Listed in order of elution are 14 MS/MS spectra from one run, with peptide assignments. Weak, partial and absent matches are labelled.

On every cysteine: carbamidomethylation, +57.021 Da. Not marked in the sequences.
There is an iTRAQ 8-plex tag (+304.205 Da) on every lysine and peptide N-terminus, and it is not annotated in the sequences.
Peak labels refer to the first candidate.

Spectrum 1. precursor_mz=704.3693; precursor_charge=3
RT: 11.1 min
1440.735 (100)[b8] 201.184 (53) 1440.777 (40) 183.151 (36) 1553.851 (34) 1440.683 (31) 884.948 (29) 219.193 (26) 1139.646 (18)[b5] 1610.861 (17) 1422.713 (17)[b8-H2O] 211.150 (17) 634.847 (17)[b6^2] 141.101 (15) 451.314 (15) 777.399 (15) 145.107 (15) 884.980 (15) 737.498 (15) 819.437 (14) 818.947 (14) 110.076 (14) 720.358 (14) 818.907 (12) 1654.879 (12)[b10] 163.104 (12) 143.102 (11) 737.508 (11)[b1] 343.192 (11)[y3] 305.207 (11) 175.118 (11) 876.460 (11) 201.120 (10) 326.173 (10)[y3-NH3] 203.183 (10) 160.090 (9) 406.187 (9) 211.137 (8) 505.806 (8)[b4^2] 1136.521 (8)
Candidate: KGSEEEGDITNPIN
Reliability: 0.99
Formula: C75[13C]14H147N23[15N]2O33
Mass error: -6.8 ppm
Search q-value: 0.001

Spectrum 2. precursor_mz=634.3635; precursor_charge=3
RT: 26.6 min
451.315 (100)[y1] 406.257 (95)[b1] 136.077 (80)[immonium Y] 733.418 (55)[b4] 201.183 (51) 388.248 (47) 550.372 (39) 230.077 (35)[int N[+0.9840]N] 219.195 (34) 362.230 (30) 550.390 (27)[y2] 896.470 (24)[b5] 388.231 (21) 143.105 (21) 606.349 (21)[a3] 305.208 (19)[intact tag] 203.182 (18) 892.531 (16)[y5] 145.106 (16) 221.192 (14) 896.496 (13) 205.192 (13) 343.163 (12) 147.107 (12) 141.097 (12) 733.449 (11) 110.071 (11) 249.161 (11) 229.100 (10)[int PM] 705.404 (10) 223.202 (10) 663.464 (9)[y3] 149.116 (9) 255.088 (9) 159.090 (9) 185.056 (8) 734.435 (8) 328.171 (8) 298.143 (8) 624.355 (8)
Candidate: TPMVYLN[+0.9840]NIVK
Reliability: 0.50
Competing matches: TPMVYLNN[+0.9840]IVK (0.45)

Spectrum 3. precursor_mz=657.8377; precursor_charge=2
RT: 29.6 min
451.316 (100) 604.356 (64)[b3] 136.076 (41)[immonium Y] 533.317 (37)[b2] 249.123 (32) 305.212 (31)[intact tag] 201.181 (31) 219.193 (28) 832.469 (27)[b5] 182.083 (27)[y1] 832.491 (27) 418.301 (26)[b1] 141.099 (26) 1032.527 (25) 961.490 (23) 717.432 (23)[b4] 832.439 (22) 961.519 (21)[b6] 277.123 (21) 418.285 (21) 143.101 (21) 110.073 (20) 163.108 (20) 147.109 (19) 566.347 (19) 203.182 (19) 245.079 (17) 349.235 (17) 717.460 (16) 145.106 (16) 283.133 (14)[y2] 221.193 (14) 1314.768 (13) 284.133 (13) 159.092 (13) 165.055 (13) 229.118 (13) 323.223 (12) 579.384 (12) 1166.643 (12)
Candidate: IDAIDEATY
Reliability: 0.99
Formula: C51[13C]7H91N12[15N]O21
Mass error: -3.7 ppm
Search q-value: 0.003

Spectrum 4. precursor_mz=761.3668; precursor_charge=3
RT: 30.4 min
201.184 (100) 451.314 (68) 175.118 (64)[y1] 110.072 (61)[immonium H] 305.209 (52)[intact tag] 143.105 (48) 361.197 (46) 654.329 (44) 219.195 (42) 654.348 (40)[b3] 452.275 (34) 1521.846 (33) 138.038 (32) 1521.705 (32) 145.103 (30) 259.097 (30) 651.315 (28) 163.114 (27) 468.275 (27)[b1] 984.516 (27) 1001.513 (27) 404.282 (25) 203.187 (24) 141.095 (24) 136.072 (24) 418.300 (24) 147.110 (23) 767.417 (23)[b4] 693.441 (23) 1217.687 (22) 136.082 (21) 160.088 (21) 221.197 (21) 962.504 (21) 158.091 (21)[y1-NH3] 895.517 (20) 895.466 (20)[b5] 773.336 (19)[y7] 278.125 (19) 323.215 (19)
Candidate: YADIQMANNAISAMN[+0.9840]GHR
Reliability: 0.40
Competing matches: YADIQMANNAISAMNGHR isolated at M+1 (0.05); something else (0.55)

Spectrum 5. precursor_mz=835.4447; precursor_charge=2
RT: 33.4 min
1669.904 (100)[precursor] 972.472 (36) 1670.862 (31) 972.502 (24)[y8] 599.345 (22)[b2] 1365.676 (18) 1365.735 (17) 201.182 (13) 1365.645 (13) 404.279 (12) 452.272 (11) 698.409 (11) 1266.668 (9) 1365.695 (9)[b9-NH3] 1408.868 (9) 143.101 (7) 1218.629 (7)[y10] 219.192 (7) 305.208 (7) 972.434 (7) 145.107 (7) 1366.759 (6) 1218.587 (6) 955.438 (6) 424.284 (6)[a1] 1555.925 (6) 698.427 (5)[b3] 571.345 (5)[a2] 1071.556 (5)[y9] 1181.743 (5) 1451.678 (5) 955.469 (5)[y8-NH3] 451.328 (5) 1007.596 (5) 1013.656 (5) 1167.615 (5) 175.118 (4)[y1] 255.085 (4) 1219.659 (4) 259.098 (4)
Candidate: FFVPPFQQSP[+15.9949]R
Reliability: 0.15
Competing matches: FFVP[+15.9949]PFQQSPR (0.10); FFVPP[+15.9949]FQQSPR (0.10); something else (0.65)

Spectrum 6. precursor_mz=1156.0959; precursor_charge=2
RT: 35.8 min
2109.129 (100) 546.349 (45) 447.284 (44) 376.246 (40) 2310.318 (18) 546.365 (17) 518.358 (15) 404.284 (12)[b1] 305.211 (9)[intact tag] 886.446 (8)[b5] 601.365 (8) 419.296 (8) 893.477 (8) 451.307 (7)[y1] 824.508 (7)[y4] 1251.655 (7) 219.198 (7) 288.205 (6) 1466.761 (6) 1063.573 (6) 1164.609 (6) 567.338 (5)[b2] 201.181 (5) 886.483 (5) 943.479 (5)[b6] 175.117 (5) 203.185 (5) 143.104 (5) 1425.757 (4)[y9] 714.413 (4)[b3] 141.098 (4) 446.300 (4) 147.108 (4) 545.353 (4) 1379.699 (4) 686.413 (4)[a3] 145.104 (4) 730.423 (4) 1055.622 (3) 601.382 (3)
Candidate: VYFGN[+0.9840]GWQETPLYK
Reliability: 0.75
Competing matches: something else (0.25)

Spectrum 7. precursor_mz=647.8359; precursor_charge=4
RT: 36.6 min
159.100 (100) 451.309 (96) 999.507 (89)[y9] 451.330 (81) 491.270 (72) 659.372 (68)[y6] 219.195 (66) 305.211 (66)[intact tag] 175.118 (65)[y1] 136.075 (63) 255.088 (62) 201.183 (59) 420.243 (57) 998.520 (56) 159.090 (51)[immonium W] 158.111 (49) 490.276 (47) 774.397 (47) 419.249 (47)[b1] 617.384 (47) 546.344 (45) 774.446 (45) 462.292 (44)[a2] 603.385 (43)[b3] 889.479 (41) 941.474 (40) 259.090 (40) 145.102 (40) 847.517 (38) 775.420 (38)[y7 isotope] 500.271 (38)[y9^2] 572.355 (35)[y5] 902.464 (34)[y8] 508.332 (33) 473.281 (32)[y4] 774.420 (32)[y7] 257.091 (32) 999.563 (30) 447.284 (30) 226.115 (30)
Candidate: NAITANWDDIGIPQN[+0.9840]SVVQAR isolated at M+1
Reliability: 0.80
Competing matches: N[+0.9840]AITANWDDIGIPQN[+0.9840]SVVQAR (0.05); something else (0.15)

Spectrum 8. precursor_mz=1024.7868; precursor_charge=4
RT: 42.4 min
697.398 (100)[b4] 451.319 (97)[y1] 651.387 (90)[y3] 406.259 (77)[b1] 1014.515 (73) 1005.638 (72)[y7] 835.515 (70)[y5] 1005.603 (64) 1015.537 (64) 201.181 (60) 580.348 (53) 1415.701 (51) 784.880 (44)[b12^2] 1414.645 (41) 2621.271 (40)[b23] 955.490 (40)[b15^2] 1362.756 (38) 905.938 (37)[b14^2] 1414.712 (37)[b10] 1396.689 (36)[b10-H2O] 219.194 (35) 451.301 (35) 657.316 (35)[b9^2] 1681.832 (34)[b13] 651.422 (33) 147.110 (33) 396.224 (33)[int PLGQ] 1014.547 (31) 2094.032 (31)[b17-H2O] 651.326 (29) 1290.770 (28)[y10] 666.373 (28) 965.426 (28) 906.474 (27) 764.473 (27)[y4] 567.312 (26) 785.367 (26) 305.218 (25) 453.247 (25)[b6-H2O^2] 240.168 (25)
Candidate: TPGHPENFETPGIEVTTGPLGQGIAN[+0.9840]AVGLALAEK isolated at M+1
Reliability: 0.70
Competing matches: TPGHPENFETPGIEVTTGPLGQ[+0.9840]GIAN[+0.9840]AVGLALAEK (0.15); something else (0.15)

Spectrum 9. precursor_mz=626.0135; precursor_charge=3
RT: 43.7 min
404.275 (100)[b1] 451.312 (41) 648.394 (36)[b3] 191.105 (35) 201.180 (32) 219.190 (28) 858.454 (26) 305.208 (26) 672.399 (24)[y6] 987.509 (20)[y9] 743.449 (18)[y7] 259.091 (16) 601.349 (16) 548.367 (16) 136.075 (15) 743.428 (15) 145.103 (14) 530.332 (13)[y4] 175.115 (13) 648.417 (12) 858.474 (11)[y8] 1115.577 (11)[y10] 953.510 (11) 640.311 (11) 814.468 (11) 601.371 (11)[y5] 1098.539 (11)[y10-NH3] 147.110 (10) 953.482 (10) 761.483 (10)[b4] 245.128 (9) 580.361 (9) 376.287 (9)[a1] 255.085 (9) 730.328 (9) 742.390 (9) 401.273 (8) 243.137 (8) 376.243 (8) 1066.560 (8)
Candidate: VPFIQEN[+0.9840]AAAELLR
Reliability: 0.99
Formula: C78[13C]7H138N21[15N]O25
Mass error: -11.8 ppm
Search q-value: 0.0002

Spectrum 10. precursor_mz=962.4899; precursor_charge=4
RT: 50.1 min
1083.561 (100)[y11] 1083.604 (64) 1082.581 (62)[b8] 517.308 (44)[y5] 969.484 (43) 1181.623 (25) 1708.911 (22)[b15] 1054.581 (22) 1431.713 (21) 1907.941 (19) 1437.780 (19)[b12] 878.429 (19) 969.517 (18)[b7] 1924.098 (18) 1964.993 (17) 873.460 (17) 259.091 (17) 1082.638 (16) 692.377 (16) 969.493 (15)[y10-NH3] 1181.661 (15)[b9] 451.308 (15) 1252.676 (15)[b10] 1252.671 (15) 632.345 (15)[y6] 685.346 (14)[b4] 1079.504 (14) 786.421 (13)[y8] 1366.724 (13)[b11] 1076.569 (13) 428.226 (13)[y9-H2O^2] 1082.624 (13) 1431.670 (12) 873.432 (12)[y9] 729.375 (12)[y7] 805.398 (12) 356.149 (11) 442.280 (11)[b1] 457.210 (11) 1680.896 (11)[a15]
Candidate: HAGDLGNIVANADGVAEATIVDNQIPLSGPN[+0.9840]SVVGR isolated at M+1
Reliability: 0.50
Competing matches: HAGDLGNIVANADGVAEATIVDN[+0.9840]QIPLSGPN[+0.9840]SVVGR (0.20); HAGDLGNIVAN[+0.9840]ADGVAEATIVDNQIPLSGPN[+0.9840]SVVGR (0.05); something else (0.25)

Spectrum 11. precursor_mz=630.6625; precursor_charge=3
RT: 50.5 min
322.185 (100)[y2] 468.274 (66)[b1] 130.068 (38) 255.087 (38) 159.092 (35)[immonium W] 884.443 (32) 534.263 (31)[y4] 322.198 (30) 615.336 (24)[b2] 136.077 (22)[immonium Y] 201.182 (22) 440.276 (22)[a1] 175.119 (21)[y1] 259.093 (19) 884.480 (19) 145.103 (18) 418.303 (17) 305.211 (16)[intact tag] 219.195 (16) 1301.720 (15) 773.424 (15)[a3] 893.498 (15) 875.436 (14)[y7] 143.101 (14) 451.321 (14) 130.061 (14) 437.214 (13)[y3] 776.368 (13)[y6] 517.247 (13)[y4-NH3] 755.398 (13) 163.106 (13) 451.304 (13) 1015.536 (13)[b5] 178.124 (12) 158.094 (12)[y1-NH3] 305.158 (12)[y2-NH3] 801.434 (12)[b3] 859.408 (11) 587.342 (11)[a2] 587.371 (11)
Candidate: YFWTLVNQPN[+0.9840]FR
Reliability: 0.99
Formula: C84[13C]7H128N21[15N]O22
Mass error: -6.4 ppm
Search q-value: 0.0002

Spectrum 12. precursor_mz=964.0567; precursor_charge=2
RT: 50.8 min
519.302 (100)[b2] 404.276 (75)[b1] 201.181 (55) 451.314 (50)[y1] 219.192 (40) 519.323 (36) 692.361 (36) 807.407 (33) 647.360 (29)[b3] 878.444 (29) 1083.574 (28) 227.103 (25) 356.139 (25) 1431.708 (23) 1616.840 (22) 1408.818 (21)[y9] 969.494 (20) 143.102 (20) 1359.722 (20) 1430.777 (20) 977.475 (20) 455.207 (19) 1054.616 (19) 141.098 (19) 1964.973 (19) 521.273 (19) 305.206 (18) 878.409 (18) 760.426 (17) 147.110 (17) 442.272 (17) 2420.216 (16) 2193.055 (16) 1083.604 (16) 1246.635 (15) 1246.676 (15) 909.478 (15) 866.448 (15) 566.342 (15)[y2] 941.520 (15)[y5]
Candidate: VN[+0.9840]QLIIDFLDK
Reliability: 0.99
Formula: C75[13C]14H147N19[15N]2O25
Mass error: -15.5 ppm
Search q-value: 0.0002

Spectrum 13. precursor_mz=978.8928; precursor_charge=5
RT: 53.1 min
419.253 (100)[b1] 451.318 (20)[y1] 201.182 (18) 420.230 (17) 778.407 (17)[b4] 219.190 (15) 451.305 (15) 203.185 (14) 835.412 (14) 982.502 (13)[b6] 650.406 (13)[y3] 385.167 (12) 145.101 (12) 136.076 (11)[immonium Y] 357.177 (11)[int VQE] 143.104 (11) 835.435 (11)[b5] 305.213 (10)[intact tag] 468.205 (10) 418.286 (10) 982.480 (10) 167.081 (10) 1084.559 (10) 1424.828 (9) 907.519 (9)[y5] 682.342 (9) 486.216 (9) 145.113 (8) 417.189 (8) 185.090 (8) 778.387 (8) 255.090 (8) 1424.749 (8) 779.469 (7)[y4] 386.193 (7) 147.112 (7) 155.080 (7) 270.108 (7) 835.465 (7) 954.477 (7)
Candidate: NPFDGFTPSVPTGETLTFADENFIKYEEAGVQEAQK isolated at M+1
Reliability: 0.50
Competing matches: NPFDGFTPSVPTGETLTFADEN[+0.9840]FIKYEEAGVQEAQK (0.10); something else (0.40)

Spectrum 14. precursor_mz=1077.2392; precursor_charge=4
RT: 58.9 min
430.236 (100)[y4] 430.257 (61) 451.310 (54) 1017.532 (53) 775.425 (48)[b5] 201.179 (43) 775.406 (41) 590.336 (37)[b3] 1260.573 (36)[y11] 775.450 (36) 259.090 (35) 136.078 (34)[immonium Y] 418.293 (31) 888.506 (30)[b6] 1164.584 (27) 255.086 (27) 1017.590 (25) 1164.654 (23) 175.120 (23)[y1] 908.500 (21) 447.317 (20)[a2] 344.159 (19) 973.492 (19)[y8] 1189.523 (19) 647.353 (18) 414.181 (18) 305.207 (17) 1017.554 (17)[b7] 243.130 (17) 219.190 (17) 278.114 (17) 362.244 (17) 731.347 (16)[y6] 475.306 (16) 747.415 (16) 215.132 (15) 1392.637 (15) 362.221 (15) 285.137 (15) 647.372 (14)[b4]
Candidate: GLN[+0.9840]GQLEFYNVDELETMATAEHFMATDIEWDPTGR
Reliability: 0.85
Competing matches: something else (0.15)
Formula: C182[13C]7H281N46[15N]O64S2
Mass error: -12.7 ppm
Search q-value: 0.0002

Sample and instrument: Species sampled: Arachis hypogaea. Conditions of this sample: run type: fraction series; material: shell; extract: high-pH reversed-phase peptide fraction; itraq channels: mixed treatment conditions. Digestion of the proteins employed trypsin. Acquisition was done on TripleTOF 5600.